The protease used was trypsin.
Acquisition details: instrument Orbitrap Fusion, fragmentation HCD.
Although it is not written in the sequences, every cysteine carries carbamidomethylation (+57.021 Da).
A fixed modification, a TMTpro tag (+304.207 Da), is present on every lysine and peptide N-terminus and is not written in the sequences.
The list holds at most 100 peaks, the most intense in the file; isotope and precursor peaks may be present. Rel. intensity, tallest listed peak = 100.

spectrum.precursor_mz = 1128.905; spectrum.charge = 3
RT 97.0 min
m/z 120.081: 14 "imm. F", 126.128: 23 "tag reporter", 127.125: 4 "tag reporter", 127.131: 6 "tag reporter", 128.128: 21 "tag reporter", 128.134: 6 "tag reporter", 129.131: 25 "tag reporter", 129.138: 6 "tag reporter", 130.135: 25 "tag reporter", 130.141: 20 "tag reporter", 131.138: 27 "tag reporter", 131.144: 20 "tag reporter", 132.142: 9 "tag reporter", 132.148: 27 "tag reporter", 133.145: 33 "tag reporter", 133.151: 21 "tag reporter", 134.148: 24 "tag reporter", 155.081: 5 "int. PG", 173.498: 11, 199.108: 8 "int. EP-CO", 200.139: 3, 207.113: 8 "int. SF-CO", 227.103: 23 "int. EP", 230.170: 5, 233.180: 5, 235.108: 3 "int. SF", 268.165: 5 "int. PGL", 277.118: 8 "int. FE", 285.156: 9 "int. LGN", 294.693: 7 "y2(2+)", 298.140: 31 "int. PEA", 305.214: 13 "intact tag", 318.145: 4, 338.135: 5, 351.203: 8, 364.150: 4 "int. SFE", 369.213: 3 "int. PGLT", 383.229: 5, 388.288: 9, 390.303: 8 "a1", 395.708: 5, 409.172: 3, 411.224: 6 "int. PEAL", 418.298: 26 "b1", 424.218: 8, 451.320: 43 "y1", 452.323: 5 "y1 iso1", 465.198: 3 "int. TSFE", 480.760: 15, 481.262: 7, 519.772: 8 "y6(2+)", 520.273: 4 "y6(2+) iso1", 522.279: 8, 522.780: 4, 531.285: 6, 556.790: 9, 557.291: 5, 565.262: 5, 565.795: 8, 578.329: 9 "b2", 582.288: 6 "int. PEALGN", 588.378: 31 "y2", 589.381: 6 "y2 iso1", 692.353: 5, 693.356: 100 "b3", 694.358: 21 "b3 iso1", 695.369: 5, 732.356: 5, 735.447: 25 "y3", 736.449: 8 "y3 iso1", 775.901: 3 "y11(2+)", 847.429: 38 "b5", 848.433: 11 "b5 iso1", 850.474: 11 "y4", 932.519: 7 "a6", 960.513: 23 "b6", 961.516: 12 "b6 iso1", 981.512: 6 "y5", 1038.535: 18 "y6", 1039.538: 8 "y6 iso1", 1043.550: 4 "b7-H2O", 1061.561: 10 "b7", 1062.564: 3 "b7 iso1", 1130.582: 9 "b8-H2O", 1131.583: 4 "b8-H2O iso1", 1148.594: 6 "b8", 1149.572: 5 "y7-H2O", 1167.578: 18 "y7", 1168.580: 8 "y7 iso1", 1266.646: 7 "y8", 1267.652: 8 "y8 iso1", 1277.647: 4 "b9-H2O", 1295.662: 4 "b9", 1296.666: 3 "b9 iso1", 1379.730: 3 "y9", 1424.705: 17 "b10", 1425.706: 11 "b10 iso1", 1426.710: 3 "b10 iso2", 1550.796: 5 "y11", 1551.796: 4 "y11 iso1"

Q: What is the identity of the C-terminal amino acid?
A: Lysine, written K.

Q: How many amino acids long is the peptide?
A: A total of 25 residues.

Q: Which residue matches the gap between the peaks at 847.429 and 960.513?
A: The gap amounts to 113.084; the matching residue is leucine or isoleucine (L/I) at residue mass 113.084.

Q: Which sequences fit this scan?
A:
1. ICDPGLTSFEPEALGNLVEGMDFHK [0.99]